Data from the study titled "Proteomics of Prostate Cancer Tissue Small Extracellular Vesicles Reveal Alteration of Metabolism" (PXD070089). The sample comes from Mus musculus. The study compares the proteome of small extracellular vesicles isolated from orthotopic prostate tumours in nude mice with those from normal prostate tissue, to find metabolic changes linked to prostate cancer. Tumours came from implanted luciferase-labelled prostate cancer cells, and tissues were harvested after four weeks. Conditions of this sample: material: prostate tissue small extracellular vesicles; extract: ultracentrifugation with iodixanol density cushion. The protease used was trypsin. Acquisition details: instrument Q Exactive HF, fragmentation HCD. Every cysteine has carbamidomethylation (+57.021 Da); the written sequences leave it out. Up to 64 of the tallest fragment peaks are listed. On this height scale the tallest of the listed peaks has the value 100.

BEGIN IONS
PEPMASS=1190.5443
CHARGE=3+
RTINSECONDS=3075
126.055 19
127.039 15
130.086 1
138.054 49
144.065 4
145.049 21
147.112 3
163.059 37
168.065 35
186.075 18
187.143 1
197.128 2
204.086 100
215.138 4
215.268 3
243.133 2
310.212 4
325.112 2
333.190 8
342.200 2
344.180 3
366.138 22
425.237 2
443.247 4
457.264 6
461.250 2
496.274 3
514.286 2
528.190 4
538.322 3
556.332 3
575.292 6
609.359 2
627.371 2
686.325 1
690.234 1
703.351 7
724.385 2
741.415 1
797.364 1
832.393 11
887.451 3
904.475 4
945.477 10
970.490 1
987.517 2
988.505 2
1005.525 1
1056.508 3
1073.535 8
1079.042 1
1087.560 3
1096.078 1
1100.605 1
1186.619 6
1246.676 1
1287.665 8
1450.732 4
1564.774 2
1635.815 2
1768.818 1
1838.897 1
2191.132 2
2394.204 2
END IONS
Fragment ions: 204.086 -> ox HexNAc | 138.054 -> ox HexNAc fragment | 168.065 -> ox HexNAc-2H2O | 366.138 -> ox HexHexNAc | 186.075 -> ox HexNAc-H2O | 832.393 -> y6 | 945.477 -> y7 | 1073.535 -> y8 | 1287.665 -> y10 | 333.190 -> y2 | 703.351 -> y5 | 575.292 -> y4 | 457.264 -> b4 | 1186.619 -> y9 | 144.065 -> ox HexNAc fragment | 1450.732 -> y11 | 443.247 -> internal TIEV | 904.475 -> b8 | 528.190 -> ox Hex2HexNAc | 310.212 -> b3-H2O | 215.138 -> b2 | 556.332 -> b5 | 147.112 -> y1 | 1056.508 -> y8-NH3 | 344.180 -> internal TIE | 887.451 -> b8-NH3 | 538.322 -> b5-H2O | 461.250 -> y3 | 2394.204 -> Y1 | 197.128 -> b2-H2O | 2191.132 -> Y0 | 627.371 -> b6 | 609.359 -> b6-H2O | 243.133 -> internal IE | 724.385 -> b7-NH3 | 1564.774 -> y12 | 987.517 -> b9-H2O | 1635.815 -> y13 | 988.505 -> b9-NH3 | 342.200 -> internal IEV | 130.086 -> y1-NH3 | 1096.078 -> Y0++ | 1246.676 -> b11 | 686.325 -> y5-NH3 | 187.143 -> a2 | 741.415 -> b7 | 1100.605 -> b10-H2O | 1005.525 -> b9
Potential peptides:
#1 ITIEVAN[Glycan:HexNAc2Hex6]YTLQLEQNQWK (90%)
Precursor mass error: +0.9 ppm
Protein match: Mucin-2 (Fcgbpl1, E9PVG8)
Protein positions: 893-910
Taxon: Mus musculus
Order taken from the database: I1-T2, I3-E4